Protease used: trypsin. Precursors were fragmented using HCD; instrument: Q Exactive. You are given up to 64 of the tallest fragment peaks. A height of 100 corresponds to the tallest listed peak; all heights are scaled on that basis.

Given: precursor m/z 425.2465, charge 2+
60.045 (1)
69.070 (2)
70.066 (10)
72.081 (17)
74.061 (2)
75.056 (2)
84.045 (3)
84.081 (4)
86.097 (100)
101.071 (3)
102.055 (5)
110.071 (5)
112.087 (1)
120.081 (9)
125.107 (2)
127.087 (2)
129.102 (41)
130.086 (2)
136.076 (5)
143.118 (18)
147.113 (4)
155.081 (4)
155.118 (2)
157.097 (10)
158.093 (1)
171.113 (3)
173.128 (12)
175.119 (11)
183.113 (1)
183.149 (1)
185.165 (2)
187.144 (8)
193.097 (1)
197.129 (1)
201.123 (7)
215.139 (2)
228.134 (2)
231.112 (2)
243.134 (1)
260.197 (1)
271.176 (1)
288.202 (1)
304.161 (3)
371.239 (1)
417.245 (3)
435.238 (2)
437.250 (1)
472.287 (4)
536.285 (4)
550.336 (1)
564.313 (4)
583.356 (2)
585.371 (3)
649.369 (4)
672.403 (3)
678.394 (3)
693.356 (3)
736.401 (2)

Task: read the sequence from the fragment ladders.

Precursor (2+) at m/z 425.2465: neutral mass 848.478 Da.

From a start of water plus a proton (19.018), the y ions read from the C-terminal end:
y1 175.119: +156.101 = R
y2 288.202: +113.083 = L/I
y3 435.238: +147.036 = M(+15.99)
y4 536.285: +101.047 = T
y5 649.369: +113.084 = L/I
y6 736.401: +87.032 = S
MH+ minus the last y ion: 113.08 = L/I

Matched to LSLTM[Oxidation]IR, 848.479 Da calc. Note that the steps do not separate L from I.

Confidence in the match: firm, 99%
Interpreted peaks: S immonium = 60.045; T immonium = 74.061; L/I immonium = 86.097; R-NH3 immonium = 112.087; y1-NH3+ = 158.093; a2+ = 173.128; y1+ = 175.119; b2-H2O+ = 183.113; internal LT-CO = 187.144; internal LT-H2O = 197.129; b2+ = 201.123; internal LT = 215.139; y2-NH3+ = 271.176; y2+ = 288.202; y3-CH4SO+ = 371.239; y3+ = 435.238; y4-CH4SO+ = 472.287; y4+ = 536.285; y5-CH4SO+ = 585.371; y5+ = 649.369; y6-CH4SO+ = 672.403; y6+ = 736.401